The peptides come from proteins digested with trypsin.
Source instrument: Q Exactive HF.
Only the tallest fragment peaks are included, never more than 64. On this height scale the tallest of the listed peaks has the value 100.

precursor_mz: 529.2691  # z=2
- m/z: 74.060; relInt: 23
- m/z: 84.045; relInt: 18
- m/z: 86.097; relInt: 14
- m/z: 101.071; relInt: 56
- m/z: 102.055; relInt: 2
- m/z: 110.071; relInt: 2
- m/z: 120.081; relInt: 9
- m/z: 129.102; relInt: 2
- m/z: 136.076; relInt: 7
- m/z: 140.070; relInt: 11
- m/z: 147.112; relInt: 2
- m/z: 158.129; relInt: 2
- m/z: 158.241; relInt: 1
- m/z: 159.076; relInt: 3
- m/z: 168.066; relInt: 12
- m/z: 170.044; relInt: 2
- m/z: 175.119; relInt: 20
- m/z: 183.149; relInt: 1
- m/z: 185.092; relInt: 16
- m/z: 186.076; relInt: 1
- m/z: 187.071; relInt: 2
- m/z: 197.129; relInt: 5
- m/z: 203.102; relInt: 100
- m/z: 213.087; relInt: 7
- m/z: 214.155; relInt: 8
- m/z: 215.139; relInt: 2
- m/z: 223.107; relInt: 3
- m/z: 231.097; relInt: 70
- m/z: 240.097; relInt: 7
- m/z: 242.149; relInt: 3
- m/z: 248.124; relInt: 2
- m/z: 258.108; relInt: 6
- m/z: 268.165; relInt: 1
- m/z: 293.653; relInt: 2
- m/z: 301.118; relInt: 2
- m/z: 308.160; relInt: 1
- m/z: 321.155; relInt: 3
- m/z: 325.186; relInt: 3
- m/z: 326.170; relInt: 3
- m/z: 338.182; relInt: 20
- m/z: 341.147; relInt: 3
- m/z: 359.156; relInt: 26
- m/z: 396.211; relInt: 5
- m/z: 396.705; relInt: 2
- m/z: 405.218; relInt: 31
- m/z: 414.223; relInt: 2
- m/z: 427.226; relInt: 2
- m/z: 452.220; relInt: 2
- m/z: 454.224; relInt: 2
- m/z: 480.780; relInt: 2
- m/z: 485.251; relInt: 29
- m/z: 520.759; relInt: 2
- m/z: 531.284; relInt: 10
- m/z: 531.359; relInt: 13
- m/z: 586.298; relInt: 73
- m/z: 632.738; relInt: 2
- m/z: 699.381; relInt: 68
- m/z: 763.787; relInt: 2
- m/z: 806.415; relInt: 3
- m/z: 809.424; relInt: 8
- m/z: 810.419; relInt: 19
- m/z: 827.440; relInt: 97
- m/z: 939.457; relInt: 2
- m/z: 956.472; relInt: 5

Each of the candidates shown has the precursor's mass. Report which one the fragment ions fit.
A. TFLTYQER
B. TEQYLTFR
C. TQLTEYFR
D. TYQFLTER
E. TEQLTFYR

Candidate E. Count of matched b and y ions: 4 for A, 7 for B, 3 for C, 2 for D and 10 for E.

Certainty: 99%
Identified fragments:
175.119	y1
338.182	y2
485.251	y3
586.298	y4
293.653	y4++
699.381	y5
827.440	y6
414.223	y6++
231.097	b2
359.156	b3
321.155	y2-NH3
809.424	y6-H2O
810.419	y6-NH3
405.218	y6-H2O++
939.457	y7-NH3
213.087	b2-H2O
341.147	b3-H2O
454.224	b4-H2O
74.060	a1
203.102	a2
520.759	parent-NH3++
197.129	internal LT-H2O
214.155	internal QL-CO
215.139	internal LT
240.097	internal EQ-H2O
242.149	internal QL
258.108	internal EQ
84.045	E-H2O immonium
86.097	L/I immonium
101.071	Q immonium
102.055	E immonium
120.081	F immonium
136.076	Y immonium